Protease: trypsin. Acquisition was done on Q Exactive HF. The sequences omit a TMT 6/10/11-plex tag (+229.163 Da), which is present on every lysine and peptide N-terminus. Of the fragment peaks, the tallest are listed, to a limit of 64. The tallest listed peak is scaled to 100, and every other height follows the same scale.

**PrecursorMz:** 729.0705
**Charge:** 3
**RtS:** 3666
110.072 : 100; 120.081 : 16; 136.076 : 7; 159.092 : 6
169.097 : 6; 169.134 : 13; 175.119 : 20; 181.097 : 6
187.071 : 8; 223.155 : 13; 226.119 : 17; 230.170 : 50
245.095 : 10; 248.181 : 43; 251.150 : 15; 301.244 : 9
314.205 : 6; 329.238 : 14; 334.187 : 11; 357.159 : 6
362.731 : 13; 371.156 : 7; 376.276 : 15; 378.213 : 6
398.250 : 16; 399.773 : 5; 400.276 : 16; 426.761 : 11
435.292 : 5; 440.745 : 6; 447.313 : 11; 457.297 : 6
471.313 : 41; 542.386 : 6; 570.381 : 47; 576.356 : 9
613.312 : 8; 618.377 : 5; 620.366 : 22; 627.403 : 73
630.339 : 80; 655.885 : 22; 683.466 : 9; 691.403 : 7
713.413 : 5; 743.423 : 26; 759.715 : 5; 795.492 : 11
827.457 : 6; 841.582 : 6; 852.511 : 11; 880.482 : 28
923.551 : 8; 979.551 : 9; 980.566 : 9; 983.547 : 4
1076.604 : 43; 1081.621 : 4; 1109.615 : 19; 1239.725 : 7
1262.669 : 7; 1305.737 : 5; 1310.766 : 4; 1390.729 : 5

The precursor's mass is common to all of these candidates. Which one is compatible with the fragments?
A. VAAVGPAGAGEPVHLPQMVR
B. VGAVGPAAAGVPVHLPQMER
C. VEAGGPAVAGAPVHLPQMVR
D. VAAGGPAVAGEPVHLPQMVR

VAAVGPAGAGEPVHLPQMVR, candidate A. Count of matched b and y ions: 20 for A, 7 for B, 10 for C and 16 for D.

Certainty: near certain
Ions assigned:
110.072: Imm-H
169.097: internal PA
175.119: y1
187.071: internal GE
223.155: internal HL-CO
226.119: internal PQ
230.170: tag ion
251.150: internal HL
301.244: a1
329.238: b1
334.187: internal PVH
357.159: internal PQM
400.276: b2
440.745: y7++
471.313: b3
542.386: a4
570.381: b4
613.312: y5-NH3
627.403: b5
630.339: y5
743.423: y6
795.492: b7
852.511: b8
880.482: y7
923.551: b9
979.551: y8
980.566: b10
1076.604: y9
1081.621: a11
1109.615: b11
1262.669: y11
1305.737: b13
1390.729: y13